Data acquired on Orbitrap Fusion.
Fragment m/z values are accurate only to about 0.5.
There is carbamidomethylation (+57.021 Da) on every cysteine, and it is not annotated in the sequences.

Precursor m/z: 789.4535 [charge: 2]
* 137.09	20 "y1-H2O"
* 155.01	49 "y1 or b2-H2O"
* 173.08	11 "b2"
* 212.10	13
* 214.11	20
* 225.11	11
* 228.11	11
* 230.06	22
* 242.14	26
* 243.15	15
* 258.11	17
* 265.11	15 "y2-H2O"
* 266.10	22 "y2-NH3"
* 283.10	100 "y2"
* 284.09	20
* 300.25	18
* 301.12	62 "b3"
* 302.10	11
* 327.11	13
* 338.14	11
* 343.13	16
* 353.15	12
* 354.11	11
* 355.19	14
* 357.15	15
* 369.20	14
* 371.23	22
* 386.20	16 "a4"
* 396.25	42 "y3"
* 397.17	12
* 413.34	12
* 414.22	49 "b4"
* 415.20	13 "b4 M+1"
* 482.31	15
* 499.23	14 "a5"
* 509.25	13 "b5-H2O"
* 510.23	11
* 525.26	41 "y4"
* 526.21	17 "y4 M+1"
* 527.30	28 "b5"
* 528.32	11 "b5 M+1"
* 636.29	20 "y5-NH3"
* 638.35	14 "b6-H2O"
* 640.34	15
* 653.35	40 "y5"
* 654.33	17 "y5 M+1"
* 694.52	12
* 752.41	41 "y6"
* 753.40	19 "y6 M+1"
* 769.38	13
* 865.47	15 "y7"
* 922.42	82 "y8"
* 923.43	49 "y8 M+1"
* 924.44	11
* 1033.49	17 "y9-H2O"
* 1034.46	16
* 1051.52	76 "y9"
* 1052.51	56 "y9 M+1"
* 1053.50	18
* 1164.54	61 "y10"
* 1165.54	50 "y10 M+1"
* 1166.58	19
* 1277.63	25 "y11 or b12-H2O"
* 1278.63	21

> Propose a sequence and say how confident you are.
- ATQLLEGLVQELQK(+8) [near certain, 99%]

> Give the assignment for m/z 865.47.
The signal at m/z 865.47 is annotated y7: the last 7 residues (LVQELQK), charge 1+.

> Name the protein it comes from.
Signal transducer and activator of transcription 5A (STAT5A, P42229), residues 57 to 70 (shared; other genes: 1).

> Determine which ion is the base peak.
Peak at m/z 283.10, assigned y2: the last 2 residues (QK), charge 1+.

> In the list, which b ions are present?
b2, b3, b4 and b5.